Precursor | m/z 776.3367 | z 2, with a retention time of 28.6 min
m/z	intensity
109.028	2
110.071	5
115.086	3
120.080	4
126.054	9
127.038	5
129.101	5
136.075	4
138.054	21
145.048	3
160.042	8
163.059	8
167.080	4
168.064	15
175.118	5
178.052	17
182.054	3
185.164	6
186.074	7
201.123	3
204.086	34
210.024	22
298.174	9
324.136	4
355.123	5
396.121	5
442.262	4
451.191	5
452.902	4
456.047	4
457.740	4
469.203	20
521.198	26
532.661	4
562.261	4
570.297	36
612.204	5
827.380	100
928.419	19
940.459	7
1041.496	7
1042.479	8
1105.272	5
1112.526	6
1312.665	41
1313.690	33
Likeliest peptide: (pyro)-QGEGPC(cam)LPC(cam)PPNSR
Confidence: 90%
Matched intensity: 28%
Bonds covered: 5 of 13
From protein: Ephrin type-B receptor 3 (EPHB3, P54753)
Organism: Homo sapiens
Annotation: 175.118 -> y1; 570.297 -> y5; 827.380 -> y7; 940.459 -> y8; 355.123 -> b4; 612.204 -> b6

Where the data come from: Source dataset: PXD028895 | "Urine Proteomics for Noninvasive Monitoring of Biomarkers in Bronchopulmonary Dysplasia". The sample was prepared from Homo sapiens. Experimental condition: material: urine; time: within 72 hours of birth; extract: MStern Blotting tryptic digest. The proteins underwent trypsin digestion. The instrument was Q Exactive, and the fragmentation method was HCD.